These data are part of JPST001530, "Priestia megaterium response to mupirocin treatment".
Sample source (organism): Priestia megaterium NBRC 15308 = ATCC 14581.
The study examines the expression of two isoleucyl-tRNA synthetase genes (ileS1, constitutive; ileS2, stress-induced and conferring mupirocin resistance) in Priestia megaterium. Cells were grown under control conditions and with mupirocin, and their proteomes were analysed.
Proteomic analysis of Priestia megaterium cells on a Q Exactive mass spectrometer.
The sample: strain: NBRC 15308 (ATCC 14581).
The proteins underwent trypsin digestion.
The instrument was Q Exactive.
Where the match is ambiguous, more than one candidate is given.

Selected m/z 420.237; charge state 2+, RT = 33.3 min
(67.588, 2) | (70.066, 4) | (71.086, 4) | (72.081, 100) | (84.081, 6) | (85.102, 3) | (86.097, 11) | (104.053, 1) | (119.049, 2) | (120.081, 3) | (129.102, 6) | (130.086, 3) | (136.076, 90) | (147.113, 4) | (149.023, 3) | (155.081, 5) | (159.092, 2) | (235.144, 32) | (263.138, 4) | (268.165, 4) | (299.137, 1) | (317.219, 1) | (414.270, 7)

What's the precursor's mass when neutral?
It is 838.459 Da, since (m/z − 1.00728) × 2 gives that value.

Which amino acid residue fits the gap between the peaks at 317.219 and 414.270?
That is a gap of 97.051, so it matches proline (P) (residue mass 97.053).

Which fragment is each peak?
- P immonium, 70.066
- V immonium, 72.081
- K-NH3 immonium, 84.081
- L/I immonium, 86.097
- y1-H2O, 129.102
- y1-NH3, 130.086
- Y immonium, 136.076
- y1, 147.113
- internal-PG, 155.081
- a2, 235.144
- b2, 263.138
- internal-PGL, 268.165
- y3, 317.219
- y4, 414.270

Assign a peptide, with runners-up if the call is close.
VYYPGLK (95%)

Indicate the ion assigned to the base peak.
You are looking at V immonium at m/z 72.081, which corresponds to the immonium ion of valine.

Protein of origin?
Cys/Met metabolism PLP-dependent enzyme family protein (BG04_3711, A0A0B6AFT5), residues 279 to 285.

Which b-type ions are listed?
b2.